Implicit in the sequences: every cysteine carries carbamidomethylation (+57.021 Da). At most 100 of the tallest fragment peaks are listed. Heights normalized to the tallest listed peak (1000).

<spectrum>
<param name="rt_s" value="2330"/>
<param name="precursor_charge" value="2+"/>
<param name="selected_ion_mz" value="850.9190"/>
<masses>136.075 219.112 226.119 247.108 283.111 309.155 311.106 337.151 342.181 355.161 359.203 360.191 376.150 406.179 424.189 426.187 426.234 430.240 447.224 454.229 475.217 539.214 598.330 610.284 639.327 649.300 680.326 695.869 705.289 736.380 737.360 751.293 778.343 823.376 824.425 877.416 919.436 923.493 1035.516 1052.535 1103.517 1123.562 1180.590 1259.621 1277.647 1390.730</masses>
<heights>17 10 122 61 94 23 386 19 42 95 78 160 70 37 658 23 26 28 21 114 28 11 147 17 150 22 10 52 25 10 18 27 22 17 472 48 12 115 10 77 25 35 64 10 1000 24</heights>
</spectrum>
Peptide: M(+15.99)YLPGAEVPEPAAPSR
P(correct): 0.99
Modifications: oxidation on M1 | Calculated mass: 1699.8240 Da | Error: -0.3 ppm | Explained intensity: 89% | Organism: Homo sapiens | Measured neutral mass: 1699.823 Da
Annotation: 136.075 Y immonium; 226.119 PGA internal; 247.108 b2-CH4SO; 283.111 a2; 311.106 b2; 355.161 PGAE internal; 359.203 y3; 360.191 b3-CH4SO; 406.179 b3-H2O; 424.189 b3; 430.240 y4; 454.229 PGAEV internal; 598.330 y6; 639.327 y13^2+; 649.300 b6; 695.869 y14^2+; 778.343 b7; 824.425 y8; 877.416 b8; 923.493 y9; 1035.516 y10-NH3; 1052.535 y10; 1180.590 y12; 1277.647 y13; 1390.730 y14

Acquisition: Taxonomy: Homo sapiens. Ion dissociation was performed by HCD.